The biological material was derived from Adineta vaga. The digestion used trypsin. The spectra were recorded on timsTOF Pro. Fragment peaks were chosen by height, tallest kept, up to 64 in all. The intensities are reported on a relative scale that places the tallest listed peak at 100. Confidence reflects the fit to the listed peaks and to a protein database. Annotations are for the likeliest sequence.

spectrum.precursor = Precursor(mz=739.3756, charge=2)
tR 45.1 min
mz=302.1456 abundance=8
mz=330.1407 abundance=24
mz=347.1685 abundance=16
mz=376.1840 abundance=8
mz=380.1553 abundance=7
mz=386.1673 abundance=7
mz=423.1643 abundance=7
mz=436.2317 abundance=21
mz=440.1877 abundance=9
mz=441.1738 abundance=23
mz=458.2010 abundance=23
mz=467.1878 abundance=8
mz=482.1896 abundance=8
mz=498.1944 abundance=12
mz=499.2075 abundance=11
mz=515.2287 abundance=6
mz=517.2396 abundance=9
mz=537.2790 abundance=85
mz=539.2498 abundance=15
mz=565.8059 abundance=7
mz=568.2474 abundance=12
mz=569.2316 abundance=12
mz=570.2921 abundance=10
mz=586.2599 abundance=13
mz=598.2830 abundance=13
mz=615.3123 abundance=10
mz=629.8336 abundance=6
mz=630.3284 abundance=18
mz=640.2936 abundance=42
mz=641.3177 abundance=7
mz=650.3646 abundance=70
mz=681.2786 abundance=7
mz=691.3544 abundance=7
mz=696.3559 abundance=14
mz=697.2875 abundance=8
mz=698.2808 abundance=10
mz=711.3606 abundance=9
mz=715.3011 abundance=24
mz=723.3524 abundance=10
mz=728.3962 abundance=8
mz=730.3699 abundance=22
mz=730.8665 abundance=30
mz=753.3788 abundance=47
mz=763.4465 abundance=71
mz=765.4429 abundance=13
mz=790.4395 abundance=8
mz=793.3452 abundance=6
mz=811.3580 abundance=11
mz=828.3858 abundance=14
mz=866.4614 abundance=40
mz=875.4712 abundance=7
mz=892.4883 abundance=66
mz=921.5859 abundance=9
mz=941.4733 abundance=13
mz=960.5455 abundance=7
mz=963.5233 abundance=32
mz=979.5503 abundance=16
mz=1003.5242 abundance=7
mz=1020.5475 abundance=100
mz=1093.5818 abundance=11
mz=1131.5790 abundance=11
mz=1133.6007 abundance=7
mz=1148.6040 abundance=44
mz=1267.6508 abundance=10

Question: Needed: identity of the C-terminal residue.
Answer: Arginine, symbol R.

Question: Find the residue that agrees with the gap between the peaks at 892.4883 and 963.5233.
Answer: Measured gap 71.0350 versus residue mass 71.0371: a match to alanine (A).

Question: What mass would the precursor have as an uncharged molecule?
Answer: 1476.737 Da, from (m/z − 1.00728) × 2.

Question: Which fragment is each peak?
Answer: 436.2317 is y3 +NFR, 537.2790 is y4 +T, 650.3646 is y5 +I, 763.4465 is y6 +L, 892.4883 is y7 +E, 963.5233 is y8 +A, 1020.5475 is y9 +G, 1148.6040 is y10 +Q, 330.1407 is b4, 458.2010 is b5 +Q, 515.2287 is b6 +G, 586.2599 is b7 +A, 715.3011 is b8 +E, 828.3858 is b9 +L, 941.4733 is b10 +I, 875.4712 is y7-NH3, 1003.5242 is y9-NH3, 1131.5790 is y10-NH3, 565.8059 is y10-H2O++, 629.8336 is y11-H2O++, 630.3284 is y11-NH3++, 440.1877 is b5-H2O, 441.1738 is b5-NH3, 498.1944 is b6-NH3, 568.2474 is b7-H2O, 569.2316 is b7-NH3, 697.2875 is b8-H2O, 698.2808 is b8-NH3, 811.3580 is b9-NH3, 302.1456 is a4, 730.3699 is precursor-H2O++, 730.8665 is precursor-NH3++, 386.1673 is int QGAE

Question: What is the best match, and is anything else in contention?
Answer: SGGQQGAELITNFR
How sure: 99%

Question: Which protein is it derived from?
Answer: Diacylglycerol kinase (EDS130_LOCUS1522, A0A813NBX1, Adineta ricciae), residues 739 to 752 (other genes whose proteins hold it: 15).